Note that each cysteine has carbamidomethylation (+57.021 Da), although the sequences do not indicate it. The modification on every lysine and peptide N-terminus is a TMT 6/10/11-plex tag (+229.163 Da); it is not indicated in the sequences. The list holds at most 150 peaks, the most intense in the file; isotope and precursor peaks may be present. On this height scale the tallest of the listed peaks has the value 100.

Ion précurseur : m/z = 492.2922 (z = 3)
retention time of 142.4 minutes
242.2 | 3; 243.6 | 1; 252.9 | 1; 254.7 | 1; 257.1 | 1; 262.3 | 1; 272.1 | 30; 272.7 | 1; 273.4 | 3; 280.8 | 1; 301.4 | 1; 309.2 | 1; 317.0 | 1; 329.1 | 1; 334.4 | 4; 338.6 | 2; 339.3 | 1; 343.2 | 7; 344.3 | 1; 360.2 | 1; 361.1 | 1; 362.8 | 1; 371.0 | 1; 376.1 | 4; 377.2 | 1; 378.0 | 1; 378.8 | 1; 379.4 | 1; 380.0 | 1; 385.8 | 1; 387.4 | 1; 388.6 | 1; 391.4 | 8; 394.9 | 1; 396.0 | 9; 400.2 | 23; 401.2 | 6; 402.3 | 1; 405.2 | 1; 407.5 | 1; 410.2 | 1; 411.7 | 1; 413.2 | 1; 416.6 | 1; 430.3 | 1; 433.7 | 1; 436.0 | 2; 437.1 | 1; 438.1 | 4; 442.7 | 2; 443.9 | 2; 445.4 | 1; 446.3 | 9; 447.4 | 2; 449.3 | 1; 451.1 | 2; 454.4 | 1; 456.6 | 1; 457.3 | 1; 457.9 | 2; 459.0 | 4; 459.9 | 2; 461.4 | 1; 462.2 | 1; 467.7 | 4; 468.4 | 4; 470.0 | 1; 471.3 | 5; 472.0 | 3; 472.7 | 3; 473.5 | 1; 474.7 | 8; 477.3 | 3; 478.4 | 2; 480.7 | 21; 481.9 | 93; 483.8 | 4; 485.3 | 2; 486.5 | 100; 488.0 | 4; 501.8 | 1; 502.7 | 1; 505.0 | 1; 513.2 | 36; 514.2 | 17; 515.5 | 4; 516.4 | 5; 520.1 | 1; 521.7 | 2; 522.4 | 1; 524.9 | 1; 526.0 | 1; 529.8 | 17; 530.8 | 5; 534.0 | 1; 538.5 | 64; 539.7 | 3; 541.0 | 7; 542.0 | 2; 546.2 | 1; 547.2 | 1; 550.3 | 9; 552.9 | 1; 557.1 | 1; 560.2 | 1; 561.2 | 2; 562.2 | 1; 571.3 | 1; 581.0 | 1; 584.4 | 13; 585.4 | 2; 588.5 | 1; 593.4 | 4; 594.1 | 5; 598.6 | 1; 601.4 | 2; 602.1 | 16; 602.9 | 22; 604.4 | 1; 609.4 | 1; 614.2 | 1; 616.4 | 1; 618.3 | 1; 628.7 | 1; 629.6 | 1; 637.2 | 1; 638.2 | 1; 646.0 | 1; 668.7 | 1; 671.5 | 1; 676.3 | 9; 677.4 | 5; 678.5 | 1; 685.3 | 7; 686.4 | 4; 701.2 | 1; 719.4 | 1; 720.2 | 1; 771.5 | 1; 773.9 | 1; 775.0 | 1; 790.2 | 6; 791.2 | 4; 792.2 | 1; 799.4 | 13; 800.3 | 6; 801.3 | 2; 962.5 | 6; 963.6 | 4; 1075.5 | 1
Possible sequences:
#1 LGALTNYLQPR, 99%
Formula: C64[13C]4H112N17[15N]O18; Intensity explained: 62%; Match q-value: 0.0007; Source protein: Transport and Golgi organization 2 homolog (Tango2, P54797); Position in protein: 70-80; Precursor neutral mass: 1473.855 Da; Order not fixed by the main ion series: G2-A3, L8-Q9, P10-R11
Peak labels:
mz,ion
272.1,y2
338.6,y5^2+
343.2,b1
396.0,y6^2+
400.2,y3 or b2
446.3,y7^2+
471.3,b3
472.7,b7-H2O^2+
481.9,b7^2+
486.5,precursor-H2O^3+
513.2,y4
514.2,y4 isotope
538.5,y9^2+ or b8^2+
584.4,b4
585.4,b4 isotope
602.1,b9^2+
676.3,y5
677.4,y5 isotope
799.4,b6
800.3,b6 isotope
962.5,b7
963.6,b7 isotope

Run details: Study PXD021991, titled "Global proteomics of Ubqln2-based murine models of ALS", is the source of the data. Organisms in this study: Homo sapiens and Mus musculus. Urea lysis, reduction/alkylation, methanol-chloroform precipitation, LysC/trypsin digestion, TMT10-plex labelling, basic-pH reversed-phase fractionation (12 fractions), nanoLC C18 with SPS-MS3 on an Orbitrap Fusion. The sample: material: hippocampus; tmt channels: Ubqln2 knockout and wild type littermates mixed; method: TMT10-plex SPS-MS3, Orbitrap Fusion; fraction: 12. Protease used: trypsin. Fragmentation used: CID. MS2 resolution: low (0.5 m/z tolerance).